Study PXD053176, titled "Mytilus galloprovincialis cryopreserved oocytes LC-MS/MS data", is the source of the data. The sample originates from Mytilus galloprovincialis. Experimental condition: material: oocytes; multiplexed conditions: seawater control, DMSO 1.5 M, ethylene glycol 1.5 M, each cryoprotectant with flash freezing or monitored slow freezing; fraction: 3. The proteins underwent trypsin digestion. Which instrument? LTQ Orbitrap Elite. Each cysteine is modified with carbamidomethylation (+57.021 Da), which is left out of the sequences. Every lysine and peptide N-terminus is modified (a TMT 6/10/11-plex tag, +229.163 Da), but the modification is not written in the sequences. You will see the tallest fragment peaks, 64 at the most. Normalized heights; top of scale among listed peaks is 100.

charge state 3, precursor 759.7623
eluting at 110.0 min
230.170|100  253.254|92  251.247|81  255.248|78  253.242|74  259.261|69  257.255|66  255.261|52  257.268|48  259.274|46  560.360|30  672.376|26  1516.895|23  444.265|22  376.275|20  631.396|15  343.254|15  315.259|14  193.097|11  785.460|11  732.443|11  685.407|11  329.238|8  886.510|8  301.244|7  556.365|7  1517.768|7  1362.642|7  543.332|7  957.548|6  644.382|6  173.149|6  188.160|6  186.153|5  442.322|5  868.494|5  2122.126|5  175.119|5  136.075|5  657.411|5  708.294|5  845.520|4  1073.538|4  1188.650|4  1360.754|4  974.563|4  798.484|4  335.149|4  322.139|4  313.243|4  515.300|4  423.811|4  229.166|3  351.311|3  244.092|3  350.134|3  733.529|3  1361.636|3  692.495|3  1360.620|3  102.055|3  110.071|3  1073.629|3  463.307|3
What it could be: {"IVNEICDENDLKK": "high, 90%"}
Modified residues: only the fixed ones
Elemental formula: C90[13C]12H172N21[15N]3O31S
Theoretical neutral mass: 2276.2655 Da
Explained intensity: 17%
Cleavages seen: 8 of 12
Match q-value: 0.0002
From protein: Mitochondrial fission 1 protein (MGAL_10B041287, A0A8B6H8V1)
Position in protein: 4-16
Protein's organism: Mytilus galloprovincialis
Observed mass: 2276.265 Da
Residues the ladder does not order: C6-D10
Identified fragments:
intact tag: 230.170
y1: 376.275
b1: 343.254
a1: 315.259
b4: 685.407
b3: 556.365
b2: 442.322
a4: 657.411
b5: 798.484
y3(2+): 423.811
y2: 733.529
imm(E): 102.055
Probably mixed in: VDVEITAPSK (2+), giving b2 444.265, y2 463.307, b3 543.332, y3 560.360, y4 631.396, b4 672.376, y5 732.443, b5 785.460, b6 886.510, b7 957.548